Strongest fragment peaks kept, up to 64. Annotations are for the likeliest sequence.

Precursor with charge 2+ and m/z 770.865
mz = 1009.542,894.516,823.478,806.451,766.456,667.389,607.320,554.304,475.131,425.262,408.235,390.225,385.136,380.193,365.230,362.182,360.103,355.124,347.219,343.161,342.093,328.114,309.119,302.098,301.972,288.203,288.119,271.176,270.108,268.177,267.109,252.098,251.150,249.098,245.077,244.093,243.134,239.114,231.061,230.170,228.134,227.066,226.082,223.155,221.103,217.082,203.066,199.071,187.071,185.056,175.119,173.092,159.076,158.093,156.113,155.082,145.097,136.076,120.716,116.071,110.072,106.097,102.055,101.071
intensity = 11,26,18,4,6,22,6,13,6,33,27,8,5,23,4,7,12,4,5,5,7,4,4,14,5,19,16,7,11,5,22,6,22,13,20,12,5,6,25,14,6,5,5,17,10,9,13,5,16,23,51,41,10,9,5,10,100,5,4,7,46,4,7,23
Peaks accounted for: 175.119 y(1) +R | 288.203 y(2) +L | 425.262 y(3) +H | 554.304 y(4) +E | 667.389 y(5) +L | 766.456 y(6) +V | 823.478 y(7) +G | 894.516 y(8) +A | 1009.542 y(9) +D | 173.092 b(2) +TA | 288.119 b(3) +D | 158.093 y(1)-NH3 | 271.176 y(2)-NH3 | 408.235 y(3)-NH3 | 806.451 y(7)-NH3 | 155.082 b(2)-H2O | 270.108 b(3)-H2O | 385.136 b(4)-H2O | 145.097 a(2) | 159.076 AD-CO internal | 187.071 AD internal | 203.066 DD-CO internal | 217.082 DE-CO internal | 223.155 HL-CO internal | 227.066 DE-H2O internal | 228.134 AGV internal | 231.061 DD internal | 239.114 EH-CO internal | 243.134 LE internal | 244.093 DAG internal | 245.077 DE internal | 249.098 EH-H2O internal | 251.150 HL internal | 267.109 EH internal | 302.098 ADD internal | 342.093 DDE-H2O internal | 343.161 DAGV internal | 360.103 DDE internal | 362.182 LEH-H2O internal | 380.193 LEH internal | 475.131 DDED internal | 102.055 immonium E | 110.072 immonium H
Sequence: TADDEDAGVLEHLR
Assignment confidence: secure, 99%
Molecular formula: C63H101N19O26 | Monoisotopic mass: 1539.7165 Da | Bond coverage: 11 of 13 | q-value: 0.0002 | Source protein: Exportin-2 (Cse1, Q9XZU1) | Location: 258-271

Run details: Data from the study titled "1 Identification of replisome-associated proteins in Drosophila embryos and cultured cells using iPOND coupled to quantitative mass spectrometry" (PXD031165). Taxonomy: Drosophila melanogaster. Sample conditions: material: whole embryos; time: 3-5 h after egg laying (post-MZT); extract: iPOND streptavidin pull-down of EdU-labelled nascent chromatin; multiplexed conditions: EdU pulse and thymidine chase replicates. The digesting enzyme was trypsin. The fragmentation method was HCD.